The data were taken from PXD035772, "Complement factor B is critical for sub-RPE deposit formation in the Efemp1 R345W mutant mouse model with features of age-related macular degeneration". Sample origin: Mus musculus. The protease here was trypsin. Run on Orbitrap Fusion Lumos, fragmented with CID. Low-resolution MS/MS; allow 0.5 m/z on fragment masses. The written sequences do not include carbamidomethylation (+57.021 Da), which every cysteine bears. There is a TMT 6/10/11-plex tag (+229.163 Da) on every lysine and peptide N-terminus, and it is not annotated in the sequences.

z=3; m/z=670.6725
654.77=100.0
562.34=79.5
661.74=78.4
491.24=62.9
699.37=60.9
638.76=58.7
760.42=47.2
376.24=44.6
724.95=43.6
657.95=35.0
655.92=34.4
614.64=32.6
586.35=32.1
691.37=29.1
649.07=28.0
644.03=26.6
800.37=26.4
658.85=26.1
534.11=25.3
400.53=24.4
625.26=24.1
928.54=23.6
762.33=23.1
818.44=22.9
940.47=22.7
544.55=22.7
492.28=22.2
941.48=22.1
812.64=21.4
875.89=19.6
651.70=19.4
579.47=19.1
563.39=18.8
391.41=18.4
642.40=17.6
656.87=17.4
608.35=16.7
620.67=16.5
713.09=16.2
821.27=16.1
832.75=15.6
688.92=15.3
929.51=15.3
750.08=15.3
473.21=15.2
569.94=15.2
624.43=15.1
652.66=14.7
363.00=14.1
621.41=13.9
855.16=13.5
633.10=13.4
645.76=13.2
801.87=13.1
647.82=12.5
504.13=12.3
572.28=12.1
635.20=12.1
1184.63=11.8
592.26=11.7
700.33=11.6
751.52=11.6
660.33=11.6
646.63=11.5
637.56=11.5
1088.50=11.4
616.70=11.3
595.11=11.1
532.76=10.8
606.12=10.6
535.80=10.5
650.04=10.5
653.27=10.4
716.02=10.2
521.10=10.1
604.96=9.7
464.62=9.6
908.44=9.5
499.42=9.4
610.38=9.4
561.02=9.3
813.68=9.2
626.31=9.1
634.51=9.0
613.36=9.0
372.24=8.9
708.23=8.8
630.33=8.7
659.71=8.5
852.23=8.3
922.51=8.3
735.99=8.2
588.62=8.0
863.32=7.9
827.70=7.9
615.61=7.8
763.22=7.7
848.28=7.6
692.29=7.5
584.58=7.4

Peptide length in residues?
It has 13 residues.

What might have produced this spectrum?
NEILTQCCAEADK
Conf.: 99%

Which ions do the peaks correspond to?
y1 at 376.24 | y2 at 491.24 | y3 at 562.34 | y4 at 691.37 | y5 at 762.33 | y6 at 922.51 | y10^2 at 713.09 | b2 at 473.21 | b3 at 586.35 | b4 at 699.37 | b5 at 800.37 | b6 at 928.54 | b7 at 1088.50 | b9^2 at 660.33 | b10^2 at 724.95 | b11^2 at 760.42 | y2 M+1 at 492.28 | y3 M+1 at 563.39 | y4 M+1 at 692.29 | b4 M+1 at 700.33 | y5 M+1 at 763.22 | b6 M+1 at 929.51

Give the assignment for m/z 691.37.
m/z 691.37 = y4; the last 4 residues (EADK), charge 1+.

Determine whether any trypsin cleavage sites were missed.
None.

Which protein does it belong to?
Albumin (Alb, P07724), residues 186 to 198.